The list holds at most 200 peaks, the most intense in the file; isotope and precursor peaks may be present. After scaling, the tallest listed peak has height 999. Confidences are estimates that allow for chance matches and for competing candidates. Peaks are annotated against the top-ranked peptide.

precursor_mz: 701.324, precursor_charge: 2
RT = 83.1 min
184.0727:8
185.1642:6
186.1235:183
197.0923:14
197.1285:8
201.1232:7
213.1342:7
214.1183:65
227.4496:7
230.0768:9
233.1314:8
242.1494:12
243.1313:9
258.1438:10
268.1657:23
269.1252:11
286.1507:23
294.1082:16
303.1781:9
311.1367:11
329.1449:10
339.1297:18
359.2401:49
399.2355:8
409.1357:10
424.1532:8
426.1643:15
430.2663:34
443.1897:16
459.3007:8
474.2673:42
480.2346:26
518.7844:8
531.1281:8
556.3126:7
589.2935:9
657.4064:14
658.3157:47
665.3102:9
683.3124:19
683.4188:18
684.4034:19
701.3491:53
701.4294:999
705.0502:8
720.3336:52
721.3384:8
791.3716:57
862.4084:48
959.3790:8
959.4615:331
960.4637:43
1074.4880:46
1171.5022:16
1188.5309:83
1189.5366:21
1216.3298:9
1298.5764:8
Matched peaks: y3 (359.24), y4 (474.27), y5 (589.29), y6 (720.33), y7 (791.37), y8 (862.41), y9 (959.46), y9++ (480.23), y10 (1074.49), y11 (1188.53), b2 (214.12), b4 (443.19), y11-NH3 (1171.50), b2-NH3 (197.09), b3-NH3 (311.14), b4-NH3 (426.16), a2 (186.12), internal-ND (230.08), internal-VND (329.14), y6 iso1 (721.34), y9 iso1 (960.46), y11 iso1 (1189.54)
Peptide matches:
#1 NVNDPAAMDDALR - confident
Elemental formula: C56H92N18O22S; Calculated mass: 1400.6354 Da; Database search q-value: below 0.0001; Protein: Probable molybdenum cofactor guanylyltransferase (mobBA, Q8KCT0); Protein positions: 354-366; Neutral mass: 1400.633 Da; Order not fixed by the main ion series: N1-V2, A11-R13

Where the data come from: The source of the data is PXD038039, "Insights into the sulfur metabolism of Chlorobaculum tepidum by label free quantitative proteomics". The specimen is from Chlorobaculum tepidum TLS. The sample: material: whole cell lysate; time: 20 hours post incubation. Proteolysis: trypsin. Fragmentation | HCD.